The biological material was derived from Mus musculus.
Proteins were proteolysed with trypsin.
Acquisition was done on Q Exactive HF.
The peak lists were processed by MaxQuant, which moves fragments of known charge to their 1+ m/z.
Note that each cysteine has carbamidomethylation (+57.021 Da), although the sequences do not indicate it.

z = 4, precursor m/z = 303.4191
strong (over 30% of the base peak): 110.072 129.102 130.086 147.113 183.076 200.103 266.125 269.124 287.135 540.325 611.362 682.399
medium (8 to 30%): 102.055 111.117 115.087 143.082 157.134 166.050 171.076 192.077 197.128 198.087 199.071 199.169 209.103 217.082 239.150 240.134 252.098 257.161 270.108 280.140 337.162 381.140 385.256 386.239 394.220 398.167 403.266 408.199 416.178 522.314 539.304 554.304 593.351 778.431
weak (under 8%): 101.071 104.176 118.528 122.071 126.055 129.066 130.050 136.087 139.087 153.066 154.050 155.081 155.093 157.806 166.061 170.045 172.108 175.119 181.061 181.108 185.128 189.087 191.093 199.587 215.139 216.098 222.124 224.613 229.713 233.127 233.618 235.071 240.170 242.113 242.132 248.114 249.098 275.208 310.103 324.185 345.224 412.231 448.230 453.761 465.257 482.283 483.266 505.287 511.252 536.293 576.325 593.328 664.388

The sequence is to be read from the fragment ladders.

A precursor at m/z 303.4191 with charge 4+ means a neutral mass of 1209.647 Da.

Starting from water plus a proton (19.018), the y series reads from the C-terminus:
y1 147.113: +128.095 = K
y2 275.208: +128.095 = K
y3 403.266: +128.058 = Q
y4 540.325: +137.059 = H
y5 611.362: +71.037 = A
y6 682.399: +71.037 = A
What remains between the final y ion and the whole peptide (MH+)? 528.26 = an unresolved gap

Take a proton (1.007) as the start and read the b series from the N-terminus:
b2 200.103: +199.096 = a mass that would fit A + Q
b3 287.135: +87.032 = S
b4 416.178: +129.043 = E

From b 416.178, y 682.399 and the neutral mass: 113.08 = L/I

Partial sequence: [gap 199.096]SELAAHQKK. I and L are not distinguished.

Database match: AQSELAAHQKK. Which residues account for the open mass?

- AQ: calculated 199.096, observed 199.096
The whole peptide comes to 1209.647 Da, against 1209.647 measured.

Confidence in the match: 99%
Labelled peaks:
682.399 → y(6)
200.103 → b(2)
129.102 → y(1)-H2O
540.325 → y(4)
110.072 → Imm-H
611.362 → y(5)
183.076 → b(2)-NH3
287.135 → b(3)
147.113 → y(1)
269.124 → b(3)-H2O
130.086 → y(1)-NH3
266.125 → internal HQ
209.103 → internal AH
115.087 → internal AA-CO
522.314 → y(4)-H2O
398.167 → b(4)-H2O
280.140 → internal AAH
386.239 → y(3)-NH3
403.266 → y(3)
385.256 → y(3)-H2O
143.082 → internal AA
199.071 → internal SE-H2O
408.199 → internal AAHQ
257.161 → internal QK
416.178 → b(4)
337.162 → internal AHQ
270.108 → b(3)-NH3
102.055 → Imm-E
394.220 → internal HQK
157.134 → internal LA-CO
217.082 → internal SE
198.087 → internal QS-H2O
181.108 → internal AH-CO
275.208 → y(2)
185.128 → internal LA
189.087 → internal SE-CO
101.071 → Imm-Q
216.098 → internal QS
453.761 → y(8)-H2O(2+)
465.257 → internal AHQK
172.108 → a(2)
511.252 → b(5)-H2O